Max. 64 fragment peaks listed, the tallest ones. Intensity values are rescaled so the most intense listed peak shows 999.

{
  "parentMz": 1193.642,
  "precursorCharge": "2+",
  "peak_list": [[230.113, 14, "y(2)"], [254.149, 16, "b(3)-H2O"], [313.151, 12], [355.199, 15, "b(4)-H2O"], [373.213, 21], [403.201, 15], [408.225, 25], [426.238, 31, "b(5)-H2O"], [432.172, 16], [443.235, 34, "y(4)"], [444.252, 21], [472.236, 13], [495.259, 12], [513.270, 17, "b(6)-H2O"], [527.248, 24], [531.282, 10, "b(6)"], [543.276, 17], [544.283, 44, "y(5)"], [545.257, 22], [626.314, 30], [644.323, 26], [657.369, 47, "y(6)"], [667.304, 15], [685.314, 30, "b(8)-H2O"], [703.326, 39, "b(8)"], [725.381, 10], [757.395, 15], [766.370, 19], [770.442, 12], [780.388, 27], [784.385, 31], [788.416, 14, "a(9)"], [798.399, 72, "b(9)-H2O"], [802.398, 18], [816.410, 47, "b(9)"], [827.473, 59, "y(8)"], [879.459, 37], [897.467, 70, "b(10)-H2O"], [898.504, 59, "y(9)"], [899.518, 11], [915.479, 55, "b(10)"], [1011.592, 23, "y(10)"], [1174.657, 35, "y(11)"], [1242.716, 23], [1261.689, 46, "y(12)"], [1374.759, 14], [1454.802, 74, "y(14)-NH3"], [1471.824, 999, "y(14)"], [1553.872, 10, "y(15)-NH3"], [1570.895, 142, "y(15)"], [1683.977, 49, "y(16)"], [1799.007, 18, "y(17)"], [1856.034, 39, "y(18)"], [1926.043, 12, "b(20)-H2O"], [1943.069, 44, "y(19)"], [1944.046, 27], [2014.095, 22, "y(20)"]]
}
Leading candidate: GTITASGDLVPLSYIAGLLTGRPN
Match probability: 0.99
Chemical formula: C106H176N28O34 | Monoisotopic mass: 2385.2904 Da | Intensity explained: 81% | Bonds covered: 16 of 23 | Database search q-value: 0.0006 | Termini: one end was not made by the enzyme | Order not fixed by the main ion series: G1-T4, P11-L12, G17-L18, G21-R22, P23-N24

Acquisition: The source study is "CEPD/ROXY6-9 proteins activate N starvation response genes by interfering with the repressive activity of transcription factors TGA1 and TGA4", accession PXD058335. The sample comes from Arabidopsis thaliana. The sample: strain: Col-0; material: root; treatment: biotin 150 µM, 1 h; extract: streptavidin pull-down of biotinylated proteins. The protease here was trypsin. Measurements were performed with Q Exactive HF as the instrument. Where isotope peaks gave a fragment's charge, it was converted to its singly charged m/z.